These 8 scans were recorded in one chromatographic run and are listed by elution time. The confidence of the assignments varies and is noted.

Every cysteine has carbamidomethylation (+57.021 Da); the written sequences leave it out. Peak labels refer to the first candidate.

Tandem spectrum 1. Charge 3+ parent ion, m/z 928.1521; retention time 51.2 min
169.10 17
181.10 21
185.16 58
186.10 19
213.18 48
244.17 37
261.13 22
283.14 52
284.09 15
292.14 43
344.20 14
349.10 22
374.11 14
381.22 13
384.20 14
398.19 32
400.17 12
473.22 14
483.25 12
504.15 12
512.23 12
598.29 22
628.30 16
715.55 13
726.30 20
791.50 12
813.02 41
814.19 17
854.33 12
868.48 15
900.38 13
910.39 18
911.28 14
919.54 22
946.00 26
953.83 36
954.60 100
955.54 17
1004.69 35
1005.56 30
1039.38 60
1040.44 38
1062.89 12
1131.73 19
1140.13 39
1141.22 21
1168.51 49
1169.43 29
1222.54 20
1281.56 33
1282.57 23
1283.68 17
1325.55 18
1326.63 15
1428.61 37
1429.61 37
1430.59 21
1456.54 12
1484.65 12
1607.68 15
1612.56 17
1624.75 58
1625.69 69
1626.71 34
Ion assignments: 261.13 [y2 +NK]; 398.19 [y3 +H]; 598.29 [y5 +SL]; 726.30 [y6 +Q]; 854.33 [y7 +Q]; 1039.38 [y9 +GQ]; 1168.51 [y10 +E]; 1281.56 [y11 +L]; 1428.61 [y12 +F]; 1624.75 [y14 +PV]; 813.02 [y14²⁺]; 953.83 [y17²⁺ +PGQ]; 1004.69 [y18²⁺ +T]; 213.18 [b2 +VI]; 504.15 [b4 +YQ]; 628.30 [b12²⁺]; 900.38 [b17²⁺]; 381.22 [y3-NH3]; 185.16 [a2]; 1040.44 [y9+i]; 1169.43 [y10+i]; 1282.57 [y11+i]; 1429.61 [y12+i]; 1625.69 [y14+i]
Ranking:
1. VIYQGVNTPGQPVFLEGQQQSLHNK isolated at M+1 [80%]
2. VIYQGVN[+0.9840]TPGQPVFLEGQQQSLHNK [5%]

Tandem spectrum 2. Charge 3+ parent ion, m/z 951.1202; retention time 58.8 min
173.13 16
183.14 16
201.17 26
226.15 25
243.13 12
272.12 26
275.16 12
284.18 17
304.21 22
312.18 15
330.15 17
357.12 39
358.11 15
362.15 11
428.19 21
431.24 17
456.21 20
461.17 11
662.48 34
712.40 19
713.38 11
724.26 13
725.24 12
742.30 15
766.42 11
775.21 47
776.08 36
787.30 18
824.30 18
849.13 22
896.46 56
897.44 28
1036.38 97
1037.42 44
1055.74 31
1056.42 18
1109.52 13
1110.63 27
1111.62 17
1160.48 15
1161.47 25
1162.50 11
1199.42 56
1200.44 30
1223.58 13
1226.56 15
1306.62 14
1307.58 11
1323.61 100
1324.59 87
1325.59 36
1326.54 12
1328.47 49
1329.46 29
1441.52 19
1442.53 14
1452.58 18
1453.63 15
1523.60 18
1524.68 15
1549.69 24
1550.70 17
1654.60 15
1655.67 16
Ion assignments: 284.18 [y2 +HK]; 431.24 [y3 +F]; 712.40 [y6 +PAL]; 896.46 [y8 +PS]; 1226.56 [y11 +SNE]; 1323.61 [y12 +P]; 662.48 [y12²⁺]; 1452.58 [y13 +E]; 1523.60 [y14 +A]; 1055.74 [y19²⁺]; 201.17 [b2 +EA]; 272.12 [b3 +A]; 742.30 [b7]; 1328.47 [b12]; 1306.62 [y12-NH3]; 183.14 [b2-H2O]; 724.26 [b7-H2O]; 173.13 [a2]; 357.12 [y6²⁺ or a4]; 713.38 [y6+i]; 897.44 [y8+i]; 1307.58 [y12-NH3+i]; 1324.59 [y12+i]; 1329.46 [b12+i]; 1453.63 [y13+i]; 1524.68 [y14+i]
Ranking:
1. EAALN[+0.9840]NQPMQVMAEPSNEPSPALFHK [40%]
2. EAALNNQ[+0.9840]PMQVMAEPSNEPSPALFHK [25%]
3. EAALNN[+0.9840]QPMQVMAEPSNEPSPALFHK [20%]
The site of the modification is ambiguous.

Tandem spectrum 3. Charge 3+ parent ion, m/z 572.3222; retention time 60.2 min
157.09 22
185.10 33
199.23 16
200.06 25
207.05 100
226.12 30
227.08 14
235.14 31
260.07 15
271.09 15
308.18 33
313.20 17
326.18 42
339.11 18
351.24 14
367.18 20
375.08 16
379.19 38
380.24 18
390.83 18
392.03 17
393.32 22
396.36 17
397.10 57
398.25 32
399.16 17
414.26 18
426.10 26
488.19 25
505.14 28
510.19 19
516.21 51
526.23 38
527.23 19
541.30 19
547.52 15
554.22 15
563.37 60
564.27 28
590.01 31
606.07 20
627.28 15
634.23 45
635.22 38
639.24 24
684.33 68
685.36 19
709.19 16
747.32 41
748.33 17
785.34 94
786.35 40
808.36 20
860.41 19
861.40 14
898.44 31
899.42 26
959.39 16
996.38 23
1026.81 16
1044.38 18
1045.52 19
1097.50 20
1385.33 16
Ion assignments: 260.07 [y2 +LK]; 397.10 [y3 +H]; 199.23 [y3²⁺]; 526.23 [y4 +E]; 627.28 [y5 +T]; 684.33 [y6 +G]; 785.34 [y7 +T]; 393.32 [y7²⁺]; 898.44 [y8 +I]; 235.14 [b2 +SF]; 516.21 [b9²⁺]; 379.19 [y3-H2O]; 207.05 [a2]; 685.36 [y6+i]; 786.35 [y7+i]
Ranking:
1. SFRILAQ[+0.9840]ITGTEHLK [70%]
2. SFRILAQITGTEHLK isolated at M+1 [20%]
Either deamidation, or the instrument picked a heavier isotope.

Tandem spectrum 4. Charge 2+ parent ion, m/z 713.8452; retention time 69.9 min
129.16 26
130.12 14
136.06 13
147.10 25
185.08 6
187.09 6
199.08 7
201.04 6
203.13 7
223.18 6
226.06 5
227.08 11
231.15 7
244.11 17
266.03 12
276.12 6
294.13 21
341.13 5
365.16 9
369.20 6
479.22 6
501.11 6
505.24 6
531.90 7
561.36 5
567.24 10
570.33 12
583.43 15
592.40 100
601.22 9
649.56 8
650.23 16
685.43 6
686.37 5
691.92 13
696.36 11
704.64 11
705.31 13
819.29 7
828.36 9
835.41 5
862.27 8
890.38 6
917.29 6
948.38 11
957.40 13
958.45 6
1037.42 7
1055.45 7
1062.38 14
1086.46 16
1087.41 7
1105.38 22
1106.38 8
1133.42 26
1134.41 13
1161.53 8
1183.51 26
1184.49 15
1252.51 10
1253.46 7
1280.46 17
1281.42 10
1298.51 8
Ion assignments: 147.10 [y1 +K]; 294.13 [y2 +F]; 365.16 [y3 +A]; 479.22 [y4 +N]; 705.31 [y6 +IL]; 957.40 [y8 +E[+21.9819]T]; 1086.46 [y9 +E]; 1183.51 [y10 +P]; 1298.51 [y11 +D]; 650.23 [y11²⁺]; 685.43 [y12²⁺ +A]; 244.11 [b3 +GAD]; 341.13 [b4 +P]; 835.41 [b8]; 948.38 [b9 +L]; 1062.38 [b10 +N]; 1133.42 [b11 +A]; 1280.46 [b12 +F]; 276.12 [y2-H2O]; 583.43 [y10-H2O²⁺]; 226.06 [b3-H2O]; 1252.51 [a12]; 129.16 [b2 or y1-H2O]; 592.40 [y5 or y10²⁺]; 704.64 [precursor-H2O²⁺]; 958.45 [y8+i]; 1087.41 [y9+i]; 1134.41 [b11+i]; 1184.49 [y10+i]; 1281.42 [b12+i]
Ranking:
1. GADPEETILNAFK and a sodium ion in place of a proton (+21.982 Da), position not fixed by the fragments [90%]

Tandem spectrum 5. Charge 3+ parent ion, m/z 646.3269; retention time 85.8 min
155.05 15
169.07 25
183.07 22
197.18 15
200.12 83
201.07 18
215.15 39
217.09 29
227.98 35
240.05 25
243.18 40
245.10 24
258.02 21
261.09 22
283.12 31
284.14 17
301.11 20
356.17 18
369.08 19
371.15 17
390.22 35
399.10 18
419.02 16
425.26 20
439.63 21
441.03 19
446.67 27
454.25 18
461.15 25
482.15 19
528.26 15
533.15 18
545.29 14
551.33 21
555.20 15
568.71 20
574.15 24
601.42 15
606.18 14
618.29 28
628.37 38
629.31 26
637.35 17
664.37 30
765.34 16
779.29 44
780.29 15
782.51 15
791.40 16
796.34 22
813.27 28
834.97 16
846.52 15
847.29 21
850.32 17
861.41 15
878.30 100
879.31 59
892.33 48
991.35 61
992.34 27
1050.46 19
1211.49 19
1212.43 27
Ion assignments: 533.15 [y5]; 482.15 [y9²⁺]; 1050.46 [y10 +S]; 215.15 [b5²⁺]; 601.42 [b11²⁺]; 796.34 [b15²⁺]; 200.12 [a2]; 227.98 [b2 or y2-H2O]
Ranking:
1. LNSGGRWDSEVMASTVVK isolated at M+1 [65%]

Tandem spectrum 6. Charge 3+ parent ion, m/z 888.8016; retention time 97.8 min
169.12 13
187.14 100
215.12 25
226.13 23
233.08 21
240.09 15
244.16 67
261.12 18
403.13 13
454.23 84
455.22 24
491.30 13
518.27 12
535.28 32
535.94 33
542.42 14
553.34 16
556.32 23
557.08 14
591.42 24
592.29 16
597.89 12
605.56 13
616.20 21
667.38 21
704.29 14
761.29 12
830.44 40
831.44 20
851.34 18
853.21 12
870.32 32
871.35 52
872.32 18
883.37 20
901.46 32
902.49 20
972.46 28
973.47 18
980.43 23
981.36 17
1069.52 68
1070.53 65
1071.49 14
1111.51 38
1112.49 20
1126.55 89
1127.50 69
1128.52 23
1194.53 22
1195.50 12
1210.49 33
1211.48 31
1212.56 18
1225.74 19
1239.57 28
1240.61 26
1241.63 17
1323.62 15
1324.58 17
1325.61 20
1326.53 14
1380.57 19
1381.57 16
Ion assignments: 244.16 [y2 +PK]; 454.23 [y4 +PL]; 553.34 [y5 +V]; 831.44 [y7 +YN[+0.9840]]; 902.49 [y8 +A]; 973.47 [y9 +A]; 1070.53 [y10 +P]; 535.94 [y10²⁺]; 1225.74 [y22²⁺]; 215.12 [b2 +TI]; 403.13 [b7²⁺]; 1194.53 [b10 +LFE]; 597.89 [b10²⁺]; 1325.61 [b11 +M]; 226.13 [y2-H2O]; 535.28 [y5-H2O]; 901.46 [b8-NH3]; 187.14 [a2]; 704.29 [b12-NH3²⁺ or b12-H2O²⁺]; 455.22 [y4+i]; 1071.49 [y10+i]; 1195.50 [b10+i]; 1326.53 [b11+i]
Ranking:
1. TIPYSDKLFEMVLGPAAYN[+0.9840]VPLPK [25%]
2. TIPYSDKLFEMVLGPAAYNVPLPK isolated at M+1 [10%]
Either deamidation, or the instrument picked a heavier isotope.

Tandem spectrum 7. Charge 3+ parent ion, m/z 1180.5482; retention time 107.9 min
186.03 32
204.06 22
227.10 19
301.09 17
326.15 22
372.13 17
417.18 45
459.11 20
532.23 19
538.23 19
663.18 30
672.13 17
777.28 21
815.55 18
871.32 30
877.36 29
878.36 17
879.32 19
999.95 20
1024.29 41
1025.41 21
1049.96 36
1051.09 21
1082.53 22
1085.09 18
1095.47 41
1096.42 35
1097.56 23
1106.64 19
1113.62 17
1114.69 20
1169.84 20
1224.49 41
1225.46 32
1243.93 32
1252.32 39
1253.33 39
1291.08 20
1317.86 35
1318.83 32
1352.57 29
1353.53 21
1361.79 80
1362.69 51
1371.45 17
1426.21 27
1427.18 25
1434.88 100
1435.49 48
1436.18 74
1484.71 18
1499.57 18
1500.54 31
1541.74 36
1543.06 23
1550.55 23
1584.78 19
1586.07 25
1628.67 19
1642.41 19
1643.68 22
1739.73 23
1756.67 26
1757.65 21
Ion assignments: 417.18 [y3 +QNR]; 532.23 [y4 +D]; 663.18 [y5 +M]; 877.36 [y7 +TI]; 1024.29 [y8 +F]; 1095.47 [y9 +A]; 1224.49 [y10 +E]; 1352.57 [y11 +K]; 1499.57 [y12 +F]; 1628.67 [y13 +E]; 1756.67 [y14 +Q]; 999.95 [y16²⁺ +QI]; 1049.96 [y17²⁺ +T]; 1252.32 [y20²⁺ +FEQ]; 1317.86 [y21²⁺ +M]; 1434.88 [y23²⁺ +FS]; 1584.78 [y26²⁺ +SNV]; 1642.41 [y27²⁺ +N[+0.9840]]; 186.03 [b3 +AGG]; 372.13 [b5 +AN[+0.9840]]; 459.11 [b6 +S]; 672.13 [b8 +NV]; 1739.73 [y14-NH3]; 878.36 [y7+i]; 1025.41 [y8+i]; 1096.42 [y9+i]; 1225.46 [y10+i]; 1353.53 [y11+i]; 1757.65 [y14+i]
Ranking:
1. AGGAN[+0.9840]SNVFSMFEQTQIQEFKEAFTIMDQNR [75%]
2. AGGANSNVFSMFEQ[+0.9840]TQIQEFKEAFTIMDQNR [10%]
The site of the modification is ambiguous.

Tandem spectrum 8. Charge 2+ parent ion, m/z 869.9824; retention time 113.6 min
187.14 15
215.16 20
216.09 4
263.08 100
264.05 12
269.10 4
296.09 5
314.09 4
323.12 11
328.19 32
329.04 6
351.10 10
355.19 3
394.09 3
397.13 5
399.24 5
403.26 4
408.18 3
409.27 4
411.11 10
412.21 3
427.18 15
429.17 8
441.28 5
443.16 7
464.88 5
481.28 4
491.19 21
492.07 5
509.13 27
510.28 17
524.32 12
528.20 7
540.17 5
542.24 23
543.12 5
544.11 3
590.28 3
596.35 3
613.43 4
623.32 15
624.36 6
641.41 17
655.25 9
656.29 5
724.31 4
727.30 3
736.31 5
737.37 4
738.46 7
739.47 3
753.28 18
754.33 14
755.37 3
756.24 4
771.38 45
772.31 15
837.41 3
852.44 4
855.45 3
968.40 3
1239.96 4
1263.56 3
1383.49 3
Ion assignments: 263.08 [y2 +PF]; 771.38 [y8]; 215.16 [b2 +TI]; 328.19 [b3 +I]; 427.18 [b4 +V]; 542.24 [b5 +D]; 641.41 [b6 +V]; 753.28 [y8-H2O]; 409.27 [b4-H2O]; 524.32 [b5-H2O]; 623.32 [b6-H2O]; 187.14 [a2]; 399.24 [a4]; 613.43 [a6]; 543.12 [b5+i]; 772.31 [y8+i]
Ranking:
1. TIIVDVLDVPGPVGTPF [99%]
Monoisotopic mass: 1737.9553 Da | Precursor mass error: -2.9 ppm | Peptide ends: one end was not made by the enzyme

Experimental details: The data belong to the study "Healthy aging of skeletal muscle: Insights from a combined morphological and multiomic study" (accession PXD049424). The analysed material came from Homo sapiens. Sample details: material: skeletal muscle biopsy; clinical group: healthy (no neuromuscular disorder); extract: whole tissue protein lysate, tryptic digest. Proteins were proteolysed with trypsin. Instrument used: Orbitrap Fusion Lumos. Fragmentation used: HCD. Fragments were measured at unit resolution, so match them within 0.5 m/z.